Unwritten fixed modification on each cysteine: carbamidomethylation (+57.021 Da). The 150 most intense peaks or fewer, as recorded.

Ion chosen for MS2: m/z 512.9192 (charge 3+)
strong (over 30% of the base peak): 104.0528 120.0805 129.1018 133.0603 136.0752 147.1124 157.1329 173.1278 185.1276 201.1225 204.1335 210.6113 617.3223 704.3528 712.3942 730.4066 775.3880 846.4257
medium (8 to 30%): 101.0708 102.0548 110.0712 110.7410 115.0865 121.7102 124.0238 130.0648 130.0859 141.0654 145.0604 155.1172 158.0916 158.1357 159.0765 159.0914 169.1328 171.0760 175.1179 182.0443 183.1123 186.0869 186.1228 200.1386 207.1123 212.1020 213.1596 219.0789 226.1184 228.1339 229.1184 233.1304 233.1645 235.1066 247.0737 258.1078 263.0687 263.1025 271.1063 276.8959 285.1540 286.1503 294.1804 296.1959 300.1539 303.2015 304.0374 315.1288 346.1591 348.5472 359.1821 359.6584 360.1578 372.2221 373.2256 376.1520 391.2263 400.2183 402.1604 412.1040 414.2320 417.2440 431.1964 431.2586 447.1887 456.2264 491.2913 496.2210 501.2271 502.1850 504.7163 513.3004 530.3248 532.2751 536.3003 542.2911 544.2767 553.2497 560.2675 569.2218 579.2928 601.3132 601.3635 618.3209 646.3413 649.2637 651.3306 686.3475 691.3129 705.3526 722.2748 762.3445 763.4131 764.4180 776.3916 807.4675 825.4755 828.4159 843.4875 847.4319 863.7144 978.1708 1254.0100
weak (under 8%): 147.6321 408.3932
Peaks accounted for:
- 147.1124: y1 +K
- 204.1335: y2 +G
- 303.2015: y3 +V
- 431.2586: y4 +Q
- 617.3223: y6 +GE
- 704.3528: y7 +S
- 775.3880: y8 +A
- 846.4257: y9 +A
- 185.1276: b2 +AL
- 300.1539: b3 +D
- 431.1964: b4 +M
- 544.2767: b5 +I
- 691.3129: b6 +M(+15.99)
- 762.3445: b7 +A
- 129.1018: y1-H2O
- 130.0859: y1-NH3
- 186.1228: y2-H2O
- 414.2320: y4-NH3
- 542.2911: y5-H2O
- 686.3475: y7-H2O
- 828.4159: y9-H2O
- 157.1329: a2
- 285.1540: int. QVG
- 315.1288: int. GEQ
- 360.1578: int. LDM
- 402.1604: int. SGEQ
- 101.0708: imm. Q
- 102.0548: imm. E
- 104.0528: imm. M
- 158.1357: a2 iso1
- 618.3209: y6 iso1
- 705.3526: y7 iso1
- 776.3916: y8 iso1
- 847.4319: y9 iso1
First choice: ALDMIM(+15.99)AASGEQVGK
Confidence: possible, 55%
Competing matches: ALDM(+15.99)IMAASGEQVGK (possible, 45%)
Positional isomers that this scan does not fully resolve.
Observed mass: 1535.736 Da

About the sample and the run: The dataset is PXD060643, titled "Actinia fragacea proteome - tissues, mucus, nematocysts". The sample was prepared from Actinia fragacea. Sample conditions: extract: SDT buffer protein extract, trypsin digest. Peptides were produced with trypsin as the protease. The mass spectrometer was Q Exactive HF.